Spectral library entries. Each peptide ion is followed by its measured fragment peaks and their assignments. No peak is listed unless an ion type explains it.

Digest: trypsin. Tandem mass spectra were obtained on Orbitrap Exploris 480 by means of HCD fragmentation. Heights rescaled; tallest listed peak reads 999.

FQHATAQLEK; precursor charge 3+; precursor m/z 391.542
101.071 104 imm. Q
102.055 74 imm. E
110.072 103 imm. H
120.081 999 imm. F
129.103 195 y1-H2O
130.087 128 y1-NH3
147.114 228 y1
173.093 27 internal AT
200.105 34 internal AQ
209.105 35 internal HA
258.146 133 y2-H2O
266.127 31 internal QH
276.159 97 y2
284.139 48 b5-H2O++
293.146 34 b5++
310.153 29 internal HAT
319.658 31 b6-H2O++
389.241 153 y3
395.184 25 b3-H2O
413.195 136 b3
449.245 41 y8++
484.234 49 b4
499.290 59 y4-H2O
500.275 161 y4-NH3
504.269 103 y9-H2O++
504.766 128 y9-NH3++
517.302 72 y4
567.271 58 b5-H2O
585.279 51 b5
588.338 124 y5
638.308 53 b6-H2O
656.319 53 b6
689.385 60 y6
743.405 27 y7-NH3
760.422 99 y7
784.374 40 b7
Certainty: 0.99

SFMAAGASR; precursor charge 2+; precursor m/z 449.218
104.053 221 imm. M
112.088 17 imm. R-NH3
120.082 97 imm. F
158.094 24 y1-NH3
175.091 65 internal MA-CO
175.120 85 y1
200.105 13 internal AAG
203.086 58 internal MA
207.114 999 a2
235.109 423 b2
245.127 33 y2-NH3
251.123 30 internal FM-CO
262.154 19 y2
274.123 19 internal MAA
279.118 17 internal FM
316.166 13 y3-NH3
332.168 15 y7++
333.191 21 y3
348.141 11 b3-H2O
366.150 77 b3
373.186 27 y4-NH3
390.212 269 y4
437.186 24 b4
444.222 27 y5-NH3
461.250 487 y5
514.277 16 y6-H2O
515.265 21 y6-NH3
532.287 801 y6
645.320 16 y7-H2O
663.327 853 y7
810.401 11 y8
Certainty: 0.99

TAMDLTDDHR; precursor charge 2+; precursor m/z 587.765
104.054 230 imm. M
110.072 72 imm. H
112.087 181 imm. R-NH3
145.098 454 a2
157.109 109 y1-H2O
158.093 379 y1-NH3
173.093 458 b2
175.120 999 y1
312.180 459 y2
378.689 73 y6++
419.161 90 b4
427.205 120 y3
501.723 112 y8++
537.236 90 y9++
542.231 122 y4
643.282 375 y5
756.360 282 y6
871.393 456 y7
1002.440 272 y8
Certainty: 0.99

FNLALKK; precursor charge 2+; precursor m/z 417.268
120.081 999 imm. F
129.103 416 y1-H2O
130.087 64 y1-NH3
147.114 142 y1
200.141 135 internal NL-CO
228.136 41 internal NL
234.126 42 a2
245.095 87 b2-NH3
262.120 312 b2
275.211 75 y2
299.172 24 internal NLA
375.205 70 b3
408.757 47 parent-NH3++
459.331 202 y4
572.416 353 y5
669.433 110 y6-NH3
686.461 253 y6
Certainty: 0.98